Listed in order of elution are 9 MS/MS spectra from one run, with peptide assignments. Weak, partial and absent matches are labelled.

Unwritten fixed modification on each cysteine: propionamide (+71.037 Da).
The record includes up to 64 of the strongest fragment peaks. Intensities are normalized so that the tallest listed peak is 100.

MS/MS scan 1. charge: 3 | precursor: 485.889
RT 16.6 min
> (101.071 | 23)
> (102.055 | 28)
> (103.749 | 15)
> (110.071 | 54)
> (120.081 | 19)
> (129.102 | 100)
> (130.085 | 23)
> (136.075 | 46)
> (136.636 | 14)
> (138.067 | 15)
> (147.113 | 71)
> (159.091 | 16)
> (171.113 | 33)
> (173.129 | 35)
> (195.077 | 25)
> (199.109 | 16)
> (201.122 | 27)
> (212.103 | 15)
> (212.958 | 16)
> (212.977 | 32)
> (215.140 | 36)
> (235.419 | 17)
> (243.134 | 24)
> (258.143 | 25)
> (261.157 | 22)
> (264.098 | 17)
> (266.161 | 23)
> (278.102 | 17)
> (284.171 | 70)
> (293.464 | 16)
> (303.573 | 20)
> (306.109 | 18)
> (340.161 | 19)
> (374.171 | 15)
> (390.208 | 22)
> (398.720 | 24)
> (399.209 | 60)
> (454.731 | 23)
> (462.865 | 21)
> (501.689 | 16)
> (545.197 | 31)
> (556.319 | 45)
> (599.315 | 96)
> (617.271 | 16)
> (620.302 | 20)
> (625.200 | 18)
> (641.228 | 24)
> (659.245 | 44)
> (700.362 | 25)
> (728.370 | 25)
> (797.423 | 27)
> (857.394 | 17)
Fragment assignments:
147.113,y1 +K
284.171,y2 +H
599.315,y5 +SLD
700.362,y6 +T
399.209,y7(2+) +P
212.103,b2 +NP
340.161,b3 +Q
659.245,b6 +M(ox)GD
129.102,y1-H2O
130.085,y1-NH3
266.161,y2-H2O
390.208,y7-H2O(2+)
195.077,b2-NH3
641.228,b6-H2O
101.071,Imm-Q
110.071,Imm-H
Sequences that fit:
- NPQM(ox)GDPTSLDHK (98%)

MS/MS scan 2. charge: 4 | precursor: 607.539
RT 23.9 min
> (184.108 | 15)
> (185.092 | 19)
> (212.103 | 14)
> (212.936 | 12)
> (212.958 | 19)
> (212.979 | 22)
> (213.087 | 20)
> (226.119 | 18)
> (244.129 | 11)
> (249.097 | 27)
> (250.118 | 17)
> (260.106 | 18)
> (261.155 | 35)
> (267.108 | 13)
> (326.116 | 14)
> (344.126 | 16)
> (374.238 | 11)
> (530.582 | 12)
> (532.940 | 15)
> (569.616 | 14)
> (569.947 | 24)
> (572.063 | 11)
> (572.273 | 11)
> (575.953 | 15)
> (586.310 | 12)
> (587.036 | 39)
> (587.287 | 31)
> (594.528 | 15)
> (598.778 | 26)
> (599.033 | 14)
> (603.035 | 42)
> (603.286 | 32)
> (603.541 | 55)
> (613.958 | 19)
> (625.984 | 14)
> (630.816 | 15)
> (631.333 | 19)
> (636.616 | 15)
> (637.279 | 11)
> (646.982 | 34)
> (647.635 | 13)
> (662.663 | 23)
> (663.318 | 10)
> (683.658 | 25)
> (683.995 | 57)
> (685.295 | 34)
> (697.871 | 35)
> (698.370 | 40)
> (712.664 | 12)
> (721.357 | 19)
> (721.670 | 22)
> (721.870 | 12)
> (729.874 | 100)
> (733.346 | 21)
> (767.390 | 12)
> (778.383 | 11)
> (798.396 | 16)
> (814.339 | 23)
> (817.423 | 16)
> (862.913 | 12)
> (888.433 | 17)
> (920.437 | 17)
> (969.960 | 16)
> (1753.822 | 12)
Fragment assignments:
261.155,y2 +NK
374.238,y3 +L
631.333,y5 +EQ
778.383,y6 +M(ox)
603.286,y10(2+)
729.874,y12(2+) +PR
798.396,y13(2+) +H
862.913,y14(2+) +E
920.437,y15(2+) +D
613.958,y15(3+)
969.960,y16(2+) +V
646.982,y16(3+)
733.346,y18(3+) +MQ
685.295,b17(3+)
244.129,y2-NH3
697.871,y12-CH4SO(2+)
721.357,y12-NH3(2+)
888.433,y15-CH4SO(2+)
212.103,b2-H2O
213.087,b2-NH3
344.126,b3-NH3
814.339,b7-H2O
603.035,p-H2O(4+)
698.370,y12-CH4SO(2+) isotope
Sequences that fit:
- QTMQVDEHPRPQTTM(ox)EQLNK (99%)

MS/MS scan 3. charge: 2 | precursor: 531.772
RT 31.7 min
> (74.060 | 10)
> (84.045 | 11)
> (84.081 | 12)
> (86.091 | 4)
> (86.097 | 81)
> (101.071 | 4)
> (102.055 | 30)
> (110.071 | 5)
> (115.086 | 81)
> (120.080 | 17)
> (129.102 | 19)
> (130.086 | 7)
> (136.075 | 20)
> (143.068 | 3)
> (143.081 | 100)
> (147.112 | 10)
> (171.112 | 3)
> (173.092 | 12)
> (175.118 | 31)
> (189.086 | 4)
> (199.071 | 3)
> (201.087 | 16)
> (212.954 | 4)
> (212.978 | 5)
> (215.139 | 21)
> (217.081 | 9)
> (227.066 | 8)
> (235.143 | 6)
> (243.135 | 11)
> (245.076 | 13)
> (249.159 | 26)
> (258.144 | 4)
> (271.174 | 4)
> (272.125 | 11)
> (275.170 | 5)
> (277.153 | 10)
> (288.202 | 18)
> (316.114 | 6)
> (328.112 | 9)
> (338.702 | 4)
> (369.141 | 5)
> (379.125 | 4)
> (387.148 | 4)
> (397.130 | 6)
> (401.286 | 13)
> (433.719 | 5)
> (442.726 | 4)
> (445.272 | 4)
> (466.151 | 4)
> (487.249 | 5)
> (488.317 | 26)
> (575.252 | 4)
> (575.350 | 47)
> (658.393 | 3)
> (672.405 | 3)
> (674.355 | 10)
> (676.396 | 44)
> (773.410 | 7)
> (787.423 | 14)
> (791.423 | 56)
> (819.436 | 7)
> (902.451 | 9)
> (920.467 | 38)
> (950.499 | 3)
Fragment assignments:
175.118,y1 +R
288.202,y2 +L
401.286,y3 +I
488.317,y4 +S
575.350,y5 +S
676.396,y6 +T
338.702,y6(2+)
791.423,y7 +D
920.467,y8 +E
143.081,b2 +AA
272.125,b3 +E
387.148,b4 +D
271.174,y2-NH3
773.410,y7-H2O
902.451,y8-H2O
487.249,y9-H2O(2+)
369.141,b4-H2O
115.086,a2
173.092,int. AE-CO
189.086,int. TS
199.071,int. DT-H2O
201.087,int. AE
217.081,int. DT
227.066,int. ED-H2O
245.076,int. ED
316.114,int. AED
74.060,Imm-T
84.045,Imm-E-H2O
86.097,Imm-L/I
102.055,Imm-E
Sequences that fit:
- AAEDTSSILR (99%)

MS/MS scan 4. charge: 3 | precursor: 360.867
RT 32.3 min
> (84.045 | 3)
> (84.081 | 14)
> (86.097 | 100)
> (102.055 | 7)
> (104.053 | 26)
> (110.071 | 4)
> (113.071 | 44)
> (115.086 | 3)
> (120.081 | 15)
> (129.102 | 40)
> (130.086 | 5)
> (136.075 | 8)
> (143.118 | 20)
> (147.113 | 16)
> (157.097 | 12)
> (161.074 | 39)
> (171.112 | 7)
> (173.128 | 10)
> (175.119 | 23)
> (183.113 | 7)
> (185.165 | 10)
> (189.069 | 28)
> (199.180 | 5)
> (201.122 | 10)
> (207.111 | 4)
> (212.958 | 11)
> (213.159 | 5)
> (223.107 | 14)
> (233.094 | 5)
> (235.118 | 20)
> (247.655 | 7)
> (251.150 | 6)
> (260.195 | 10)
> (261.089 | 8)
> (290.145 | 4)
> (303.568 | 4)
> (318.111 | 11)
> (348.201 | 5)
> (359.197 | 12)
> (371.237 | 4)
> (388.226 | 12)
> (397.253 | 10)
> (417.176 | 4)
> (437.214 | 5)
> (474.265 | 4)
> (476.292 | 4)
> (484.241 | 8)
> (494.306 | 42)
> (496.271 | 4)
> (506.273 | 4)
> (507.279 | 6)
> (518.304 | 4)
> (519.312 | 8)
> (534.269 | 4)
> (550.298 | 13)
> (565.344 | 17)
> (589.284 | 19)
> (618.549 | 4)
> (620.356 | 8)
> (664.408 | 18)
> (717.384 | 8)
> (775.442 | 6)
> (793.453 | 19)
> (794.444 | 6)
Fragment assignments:
147.113,y1 +K
260.195,y2 +L
397.253,y3 +H
494.306,y4 +P
247.655,y4(2+)
565.344,y5 +A
664.408,y6 +V
793.453,y7 +E
157.097,b2 +VG
417.176,b4 +ME
130.086,y1-NH3
476.292,y4-H2O
775.442,y7-H2O
388.226,y7-H2O(2+)
129.102,a2
143.118,int. VA-CO
161.074,int. GM-CO
171.112,int. VA
189.069,int. GM
233.094,int. ME-CO
235.118,int. PH
251.150,int. HL
261.089,int. ME
318.111,int. GME
348.201,int. PHL
84.045,Imm-E-H2O
84.081,Imm-K-NH3
86.097,Imm-L/I
102.055,Imm-E
104.053,Imm-M
110.071,Imm-H
Sequences that fit:
- VGMEVAPHLK (99%)

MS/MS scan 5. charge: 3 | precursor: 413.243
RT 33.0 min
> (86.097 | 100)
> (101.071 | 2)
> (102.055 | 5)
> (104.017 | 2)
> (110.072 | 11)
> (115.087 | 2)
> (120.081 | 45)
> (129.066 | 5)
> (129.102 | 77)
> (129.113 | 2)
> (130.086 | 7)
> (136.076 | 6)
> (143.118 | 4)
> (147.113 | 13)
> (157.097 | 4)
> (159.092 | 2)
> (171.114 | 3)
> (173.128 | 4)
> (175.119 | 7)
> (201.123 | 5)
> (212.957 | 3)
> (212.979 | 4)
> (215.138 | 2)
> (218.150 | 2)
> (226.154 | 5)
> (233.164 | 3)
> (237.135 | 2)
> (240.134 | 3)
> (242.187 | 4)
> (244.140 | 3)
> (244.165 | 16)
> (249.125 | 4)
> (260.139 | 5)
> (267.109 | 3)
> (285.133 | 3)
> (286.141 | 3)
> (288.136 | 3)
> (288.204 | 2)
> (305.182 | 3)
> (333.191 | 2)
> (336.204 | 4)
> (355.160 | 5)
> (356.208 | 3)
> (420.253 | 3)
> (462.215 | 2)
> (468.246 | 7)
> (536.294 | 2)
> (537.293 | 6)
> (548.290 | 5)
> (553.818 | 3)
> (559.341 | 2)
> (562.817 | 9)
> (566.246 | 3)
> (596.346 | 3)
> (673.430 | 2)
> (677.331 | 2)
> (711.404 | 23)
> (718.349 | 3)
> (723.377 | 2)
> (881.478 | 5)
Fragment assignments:
147.113,y1 +K
244.165,y2 +P
711.404,y7
356.208,y7(2+)
420.253,y8(2+) +K
562.817,y11(2+) +GDL
171.114,b2 +IG
286.141,b3 +D
881.478,b9
129.102,y1-H2O
130.086,y1-NH3
226.154,y2-H2O
596.346,y6-H2O
553.818,y11-H2O(2+)
143.118,a2
101.071,int. AG-CO
129.066,int. AG
242.187,int. LK
355.160,int. PAGE
468.246,int. PAGEI
86.097,Imm-L/I
102.055,Imm-E
Sequences that fit:
- IGDLKPAGEIPK (99%)

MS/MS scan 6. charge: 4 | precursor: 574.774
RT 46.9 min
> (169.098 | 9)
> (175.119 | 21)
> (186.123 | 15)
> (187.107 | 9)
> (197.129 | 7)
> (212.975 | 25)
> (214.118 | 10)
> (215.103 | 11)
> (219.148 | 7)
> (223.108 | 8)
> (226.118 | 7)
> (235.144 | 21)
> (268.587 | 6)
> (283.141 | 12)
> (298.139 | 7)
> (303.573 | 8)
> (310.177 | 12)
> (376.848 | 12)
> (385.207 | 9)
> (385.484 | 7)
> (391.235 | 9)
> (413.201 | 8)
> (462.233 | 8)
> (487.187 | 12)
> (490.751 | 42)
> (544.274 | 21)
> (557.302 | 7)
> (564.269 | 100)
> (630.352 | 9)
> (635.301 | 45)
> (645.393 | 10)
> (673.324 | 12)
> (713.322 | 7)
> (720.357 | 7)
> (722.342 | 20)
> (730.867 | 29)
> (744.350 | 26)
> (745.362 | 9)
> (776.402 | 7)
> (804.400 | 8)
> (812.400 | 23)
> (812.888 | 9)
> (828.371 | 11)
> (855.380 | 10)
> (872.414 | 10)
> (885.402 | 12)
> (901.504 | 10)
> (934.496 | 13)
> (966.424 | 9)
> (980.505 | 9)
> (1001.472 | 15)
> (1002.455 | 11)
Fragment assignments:
310.177,y2 +YK
544.274,y4 +SF
673.324,y5 +E
744.350,y6 +A
872.414,y7 +Q
1001.472,y8 +E
980.505,b9
490.751,b9(2+)
564.269,b10(2+) +M(ox)
855.380,y7-NH3
283.141,b3-NH3
298.139,int. PAE
Sequences that fit:
- GNKPDFHLAM(ox)PAEQAESFYK (90%)

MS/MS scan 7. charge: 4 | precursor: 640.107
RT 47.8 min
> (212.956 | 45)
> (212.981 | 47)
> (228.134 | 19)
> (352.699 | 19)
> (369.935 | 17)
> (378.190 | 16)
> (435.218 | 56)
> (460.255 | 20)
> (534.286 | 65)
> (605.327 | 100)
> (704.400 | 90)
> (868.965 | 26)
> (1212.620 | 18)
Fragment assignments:
435.218,y5
534.286,y6 +V
605.327,y7 +A
352.699,y8(2+) +V
228.134,b3 +GGI
868.965,b17-H2O(2+)
Sequences that fit:
- GGIM(ox)LPEKSQGKVLQATVVAVGSGSK (60%)
- something else (40%)

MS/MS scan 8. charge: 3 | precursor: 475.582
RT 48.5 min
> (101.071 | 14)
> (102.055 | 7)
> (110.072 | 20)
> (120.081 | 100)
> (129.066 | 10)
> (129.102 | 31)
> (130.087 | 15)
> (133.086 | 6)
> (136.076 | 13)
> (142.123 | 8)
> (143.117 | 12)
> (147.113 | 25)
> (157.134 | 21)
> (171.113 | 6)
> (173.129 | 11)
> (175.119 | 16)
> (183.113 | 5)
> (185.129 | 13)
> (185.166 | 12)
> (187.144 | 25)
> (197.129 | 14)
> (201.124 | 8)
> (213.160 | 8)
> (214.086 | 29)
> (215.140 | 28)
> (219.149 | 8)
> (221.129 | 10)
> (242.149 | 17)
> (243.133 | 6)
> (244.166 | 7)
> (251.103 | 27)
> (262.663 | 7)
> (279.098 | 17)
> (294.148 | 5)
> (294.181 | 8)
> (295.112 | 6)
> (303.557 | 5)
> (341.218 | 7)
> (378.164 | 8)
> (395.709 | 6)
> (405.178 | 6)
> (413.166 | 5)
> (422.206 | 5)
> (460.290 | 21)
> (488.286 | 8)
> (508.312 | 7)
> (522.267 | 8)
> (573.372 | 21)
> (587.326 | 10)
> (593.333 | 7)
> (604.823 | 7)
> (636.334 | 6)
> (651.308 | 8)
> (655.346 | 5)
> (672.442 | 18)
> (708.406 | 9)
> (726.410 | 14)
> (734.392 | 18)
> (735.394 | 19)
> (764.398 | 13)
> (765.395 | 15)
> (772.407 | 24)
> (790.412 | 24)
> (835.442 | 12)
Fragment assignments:
147.113,y1 +K
294.148,y2 +M(ox)
422.206,y3 +Q
636.334,y5 +TI
790.412,y7 +PG
395.709,y7(2+)
129.066,b2 +AG
242.149,b3 +L
341.218,b4 +V
488.286,b5 +F
129.102,y1-H2O
130.087,y1-NH3
405.178,y3-NH3
726.410,y7-CH4SO
772.407,y7-H2O
101.071,a2
120.081,Imm-F
Sequences that fit:
- AGLVFM(ox)PGTIQM(ox)K (99%)
Apparently also in the isolation window: DYVILATR [z=2] - y1 175.119, b2 279.098, b3 378.164, y4 460.290, y5 573.372, y6 672.442

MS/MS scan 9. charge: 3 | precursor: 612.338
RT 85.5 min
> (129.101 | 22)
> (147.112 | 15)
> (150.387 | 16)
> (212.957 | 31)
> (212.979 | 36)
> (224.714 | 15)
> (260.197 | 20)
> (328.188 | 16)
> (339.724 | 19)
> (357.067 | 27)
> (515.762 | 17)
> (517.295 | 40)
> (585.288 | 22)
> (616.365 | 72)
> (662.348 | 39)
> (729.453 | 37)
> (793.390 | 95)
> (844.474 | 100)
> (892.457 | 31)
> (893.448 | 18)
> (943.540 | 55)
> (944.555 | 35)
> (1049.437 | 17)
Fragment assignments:
147.112,y1 +K
260.197,y2 +L
517.295,y4 +QE
616.365,y5 +V
729.453,y6 +I
844.474,y7 +D
943.540,y8 +V
662.348,b6
793.390,b7 +M
892.457,b8 +V
129.101,y1-H2O
328.188,int. VDI
Sequences that fit:
- DKSFLAMVVDIVQELK (99%)

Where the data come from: The specimen is from Bos taurus. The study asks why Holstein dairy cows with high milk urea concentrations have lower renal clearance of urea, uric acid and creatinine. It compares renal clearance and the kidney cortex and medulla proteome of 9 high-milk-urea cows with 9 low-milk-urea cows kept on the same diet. Peptides were produced with trypsin as the protease. Data acquired on Q Exactive HF.